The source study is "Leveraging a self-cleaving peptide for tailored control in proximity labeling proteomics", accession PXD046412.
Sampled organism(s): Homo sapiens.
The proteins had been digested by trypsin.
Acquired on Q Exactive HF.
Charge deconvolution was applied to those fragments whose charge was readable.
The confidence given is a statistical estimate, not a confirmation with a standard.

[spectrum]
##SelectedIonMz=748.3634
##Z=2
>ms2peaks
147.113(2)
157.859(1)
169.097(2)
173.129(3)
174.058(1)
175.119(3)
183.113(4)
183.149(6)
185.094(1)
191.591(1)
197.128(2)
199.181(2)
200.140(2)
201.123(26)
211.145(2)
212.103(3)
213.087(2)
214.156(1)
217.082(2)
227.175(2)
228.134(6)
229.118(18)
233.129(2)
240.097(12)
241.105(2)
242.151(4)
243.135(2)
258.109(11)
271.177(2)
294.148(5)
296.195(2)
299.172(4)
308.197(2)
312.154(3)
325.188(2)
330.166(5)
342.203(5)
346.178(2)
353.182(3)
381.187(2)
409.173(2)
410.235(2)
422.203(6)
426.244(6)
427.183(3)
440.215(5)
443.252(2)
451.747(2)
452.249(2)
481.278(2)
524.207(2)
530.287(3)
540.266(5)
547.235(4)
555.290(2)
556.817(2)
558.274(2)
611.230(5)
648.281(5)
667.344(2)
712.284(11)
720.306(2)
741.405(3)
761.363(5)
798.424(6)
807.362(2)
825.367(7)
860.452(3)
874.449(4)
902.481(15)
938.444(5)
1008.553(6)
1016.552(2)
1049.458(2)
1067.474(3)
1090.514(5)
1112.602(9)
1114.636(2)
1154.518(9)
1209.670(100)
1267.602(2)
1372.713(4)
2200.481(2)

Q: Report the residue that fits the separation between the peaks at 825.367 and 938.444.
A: The spacing of 113.077 matches leucine or isoleucine (L/I), whose residue mass is 113.084.

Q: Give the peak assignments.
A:
  147.113 y1
  201.123 a2
  229.118 b2
  294.148 y2
  312.154 int(ISE-18)
  330.166 int(ISE)
  342.203 b3
  409.173 y3
  443.252 int(IISE)
  524.207 y4
  540.266 b5-18
  547.235 y5-64
  558.274 b5
  611.230 y5
  648.281 y6-64
  712.284 y6
  761.363 y7-64
  807.362 y7-18
  825.367 y7
  874.449 y8-64
  938.444 y8
  1067.474 y9
  1154.518 y10
  1267.602 y11

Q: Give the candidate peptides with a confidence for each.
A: DIISELLTSDDM(ox)K 99%

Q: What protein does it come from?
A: FAST kinase domain-containing protein 2, mitochondrial (FASTKD2, Q9NYY8), residues 523 to 535.

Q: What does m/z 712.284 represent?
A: m/z 712.284 is assigned as y6, that is, the last 6 residues (TSDDMK), charge 1+.

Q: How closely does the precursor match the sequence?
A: Theoretical m/z 748.3634; mass error -0.1 ppm.

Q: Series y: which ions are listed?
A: y1, y2, y3, y4, y5, y6, y7, y8, y9, y10 and y11.